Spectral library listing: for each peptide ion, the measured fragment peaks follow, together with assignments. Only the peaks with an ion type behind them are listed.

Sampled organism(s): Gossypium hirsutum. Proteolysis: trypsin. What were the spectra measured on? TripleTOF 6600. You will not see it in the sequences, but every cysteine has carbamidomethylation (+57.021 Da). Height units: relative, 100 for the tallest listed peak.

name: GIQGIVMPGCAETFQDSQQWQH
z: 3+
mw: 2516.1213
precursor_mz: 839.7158
mass: [156.08, 299.17, 441.28, 469.28, 470.21, 568.34, 671.39, 699.39, 813.36, 901.36, 928.39, 1056.45, 1203.53, 1304.56, 1818.74, 2048.84]
rel: [13, 14, 15, 18, 15, 22, 13, 26, 14, 13, 34, 29, 17, 21, 100, 13]
assignment: ["y1", "b3", "a5", "b5", "y3", "b6", "a7", "b7", "y6", "y15-NH3++", "y7", "y8", "y9", "y10", "y15", "y17"]
Probability: 99%